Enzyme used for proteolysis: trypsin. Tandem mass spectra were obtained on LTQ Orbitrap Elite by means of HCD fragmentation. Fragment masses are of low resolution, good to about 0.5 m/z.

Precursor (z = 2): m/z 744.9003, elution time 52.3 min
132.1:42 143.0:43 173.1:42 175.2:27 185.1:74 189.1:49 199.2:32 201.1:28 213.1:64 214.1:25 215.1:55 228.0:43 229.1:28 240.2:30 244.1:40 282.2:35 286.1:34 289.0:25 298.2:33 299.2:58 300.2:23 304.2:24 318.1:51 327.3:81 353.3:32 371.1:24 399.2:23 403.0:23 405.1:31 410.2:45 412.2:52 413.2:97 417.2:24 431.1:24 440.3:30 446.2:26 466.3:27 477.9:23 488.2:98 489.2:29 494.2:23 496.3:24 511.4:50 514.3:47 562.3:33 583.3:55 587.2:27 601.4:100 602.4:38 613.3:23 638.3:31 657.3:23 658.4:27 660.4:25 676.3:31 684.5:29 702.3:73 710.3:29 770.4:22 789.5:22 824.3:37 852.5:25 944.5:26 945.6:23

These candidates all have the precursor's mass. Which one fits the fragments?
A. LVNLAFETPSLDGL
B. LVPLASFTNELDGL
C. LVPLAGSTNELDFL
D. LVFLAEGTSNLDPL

Choose A, LVNLAFETPSLDGL.

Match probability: 98%
Matched peaks: 132.1 [y1]; 189.1 [y2]; 213.1 [b2]; 299.2 [a3]; 304.2 [y3]; 327.3 [b3]; 399.2 [y4-H2O]; 417.2 [y4]; 440.3 [b4]; 511.4 [b5]; 601.4 [y6]; 602.4 [y6+i]; 658.4 [b6]; 702.3 [y7]; 770.4 [b7-NH3]